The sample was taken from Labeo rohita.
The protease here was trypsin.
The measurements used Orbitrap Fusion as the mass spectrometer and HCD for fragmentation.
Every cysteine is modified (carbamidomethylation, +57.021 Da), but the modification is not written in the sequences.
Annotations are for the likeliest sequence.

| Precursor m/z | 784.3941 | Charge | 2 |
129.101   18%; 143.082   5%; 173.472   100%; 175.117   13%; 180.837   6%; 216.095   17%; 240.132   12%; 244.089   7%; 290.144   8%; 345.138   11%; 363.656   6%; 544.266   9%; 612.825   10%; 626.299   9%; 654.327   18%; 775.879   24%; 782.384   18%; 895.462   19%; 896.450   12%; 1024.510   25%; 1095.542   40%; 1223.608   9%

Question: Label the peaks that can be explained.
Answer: 1095.542 y9 | 1024.510 y8 | 775.879 prec-NH3²⁺ | 895.462 y7 | 782.384 y6 | 654.327 y5 | 216.095 b2 | 175.117 y1 | 896.450 b8-H2O | 345.138 b3 | 544.266 b5 | 290.144 y2 | 244.089 internal-NE

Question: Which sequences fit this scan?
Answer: TNEKAELQHLNDR
Match probability: 0.99

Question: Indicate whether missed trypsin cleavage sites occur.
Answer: Missed cleavages: 1; C-terminal to K4.

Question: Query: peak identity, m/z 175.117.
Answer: The signal at m/z 175.117 corresponds to y1, namely the last residue (R), charge 1+.

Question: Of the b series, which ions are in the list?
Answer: b2, b3 and b5.